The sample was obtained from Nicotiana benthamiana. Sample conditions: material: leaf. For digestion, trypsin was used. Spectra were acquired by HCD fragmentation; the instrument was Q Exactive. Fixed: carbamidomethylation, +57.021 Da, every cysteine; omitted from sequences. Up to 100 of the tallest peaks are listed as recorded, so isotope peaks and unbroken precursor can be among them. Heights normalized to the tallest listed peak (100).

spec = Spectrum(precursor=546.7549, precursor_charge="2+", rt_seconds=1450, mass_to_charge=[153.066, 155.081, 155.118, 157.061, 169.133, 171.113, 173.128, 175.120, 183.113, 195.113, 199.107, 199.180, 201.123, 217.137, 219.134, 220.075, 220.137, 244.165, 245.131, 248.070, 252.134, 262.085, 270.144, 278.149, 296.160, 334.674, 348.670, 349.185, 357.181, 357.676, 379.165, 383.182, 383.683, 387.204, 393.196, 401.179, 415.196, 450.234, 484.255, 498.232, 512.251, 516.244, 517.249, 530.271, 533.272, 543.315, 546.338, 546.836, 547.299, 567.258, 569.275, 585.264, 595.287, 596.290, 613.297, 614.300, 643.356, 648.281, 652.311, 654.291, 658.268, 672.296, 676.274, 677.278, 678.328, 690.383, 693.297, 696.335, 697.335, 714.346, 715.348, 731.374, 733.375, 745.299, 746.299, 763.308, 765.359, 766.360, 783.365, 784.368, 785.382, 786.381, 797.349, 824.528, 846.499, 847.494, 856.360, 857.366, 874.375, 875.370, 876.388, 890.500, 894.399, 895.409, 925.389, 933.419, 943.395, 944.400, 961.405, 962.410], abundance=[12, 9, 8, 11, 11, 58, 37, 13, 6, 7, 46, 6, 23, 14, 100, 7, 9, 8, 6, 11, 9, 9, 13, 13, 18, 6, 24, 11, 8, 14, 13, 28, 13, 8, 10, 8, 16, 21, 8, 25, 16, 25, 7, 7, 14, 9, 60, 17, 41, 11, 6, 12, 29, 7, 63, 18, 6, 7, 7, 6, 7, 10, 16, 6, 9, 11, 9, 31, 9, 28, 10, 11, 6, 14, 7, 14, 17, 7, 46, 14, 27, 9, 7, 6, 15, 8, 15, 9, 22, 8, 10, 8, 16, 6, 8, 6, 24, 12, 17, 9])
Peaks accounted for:
- 219.134: y2
- 379.165: y3
- 797.349: y7
- 894.399: y8
- 199.107: b2
- 296.160: b3
- 450.234: b5
- 613.297: b6
- 714.346: b7
- 874.375: b8
- 961.405: b9
- 201.123: y2-H2O
- 876.388: y8-H2O
- 278.149: b3-H2O
- 595.287: b6-H2O
- 696.335: b7-H2O
- 856.360: b8-H2O
- 943.395: b9-H2O
- 171.113: a2
- 155.081: int PG
- 195.113: int PP
- 220.075: int CS-CO
- 248.070: int CS
- 252.134: int PPG
- 262.085: int TC
- 349.185: int PPPG
- 415.196: int PPGY
- 512.251: int PPPGY
- 516.244: int PPGYT
- 676.274: int PPGYTC
- 220.137: y2 M+1
- 517.249: int PPGYT M+1
- 596.290: b6-H2O M+1
- 614.300: b6 M+1
- 677.278: int PPGYTC M+1
- 697.335: b7-H2O M+1
- 715.348: b7 M+1
- 857.366: b8-H2O M+1
- 875.370: b8 M+1
- 895.409: y8 M+1
- 944.400: b9-H2O M+1
- 962.410: b9 M+1
Plausible peptides:
#1 TPPPGYTCSL | highly likely
Mods: only the fixed ones | Molecular formula: C48H73N11O16S | Share of listed intensity explained: 51% | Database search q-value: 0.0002 | Precursor neutral mass: 1091.495 Da | Order taken from the database: T1-P2, P4-G5